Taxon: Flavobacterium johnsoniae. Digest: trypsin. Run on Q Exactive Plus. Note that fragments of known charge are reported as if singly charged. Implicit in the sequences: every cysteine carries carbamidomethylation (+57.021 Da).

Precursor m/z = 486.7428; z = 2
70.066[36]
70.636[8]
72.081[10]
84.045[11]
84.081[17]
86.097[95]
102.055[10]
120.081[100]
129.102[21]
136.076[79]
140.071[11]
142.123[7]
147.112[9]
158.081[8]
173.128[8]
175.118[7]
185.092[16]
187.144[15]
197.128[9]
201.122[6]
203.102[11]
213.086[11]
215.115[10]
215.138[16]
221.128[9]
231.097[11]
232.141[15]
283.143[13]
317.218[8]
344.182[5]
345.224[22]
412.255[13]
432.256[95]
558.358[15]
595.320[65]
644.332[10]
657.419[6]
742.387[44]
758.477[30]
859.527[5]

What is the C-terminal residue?
R, that is, arginine.

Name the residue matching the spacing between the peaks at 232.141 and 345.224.
Gap 113.083: leucine or isoleucine (L/I), residue mass 113.084.

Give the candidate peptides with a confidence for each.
{"ETFYSLGR": "confident"}

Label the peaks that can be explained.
[(175.118, "y1"), (232.141, "y2"), (345.224, "y3"), (432.256, "y4"), (595.320, "y5"), (742.387, "y6"), (231.097, "b2"), (215.115, "y2-NH3"), (213.086, "b2-H2O"), (102.055, "a1"), (203.102, "a2"), (173.128, "int SL-CO"), (201.122, "int SL"), (84.045, "Imm-E-H2O"), (86.097, "Imm-L/I"), (120.081, "Imm-F"), (136.076, "Imm-Y")]

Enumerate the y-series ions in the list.
y1, y2, y3, y4, y5 and y6.

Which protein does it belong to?
Amino acid/amide ABC transporter substrate-binding protein, HAAT family (SAMN05444388_105126, A0A1M5NUA1), residues 245 to 252.